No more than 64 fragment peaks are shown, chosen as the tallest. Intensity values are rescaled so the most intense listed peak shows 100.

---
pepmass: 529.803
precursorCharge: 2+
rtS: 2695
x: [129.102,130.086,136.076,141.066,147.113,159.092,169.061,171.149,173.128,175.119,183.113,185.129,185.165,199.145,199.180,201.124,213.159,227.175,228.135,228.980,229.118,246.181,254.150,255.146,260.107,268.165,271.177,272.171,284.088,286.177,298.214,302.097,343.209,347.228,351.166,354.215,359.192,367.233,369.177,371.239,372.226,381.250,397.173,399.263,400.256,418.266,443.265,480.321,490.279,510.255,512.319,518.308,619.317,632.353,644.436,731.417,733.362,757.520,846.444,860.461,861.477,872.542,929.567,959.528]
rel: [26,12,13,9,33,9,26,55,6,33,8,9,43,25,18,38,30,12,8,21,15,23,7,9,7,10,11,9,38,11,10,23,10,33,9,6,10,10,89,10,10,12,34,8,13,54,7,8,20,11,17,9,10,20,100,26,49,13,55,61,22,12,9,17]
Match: VLINEFAPR
Conf.: very strong, 99%
Molecular formula: C49H79N13O13; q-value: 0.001; Neutral mass: 1057.591 Da
Assigned peaks:
y7: 846.444
y6: 733.362
a2: 185.165
y1: 175.119
b2: 213.159
y4: 490.279
y8: 959.528
y5: 619.317
y3: 343.209
y2-NH3: 255.146
y2: 272.171
Probably co-isolated: EGDILIATVK (2+), giving y1 147.113, y2 246.181, b3 302.097, y3 347.228, y4 418.266, y6 644.436, y7 757.520, y8 872.542, y9 929.567

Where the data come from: Protein digestion was performed with trypsin. These are HCD spectra acquired on Orbitrap Exploris 480.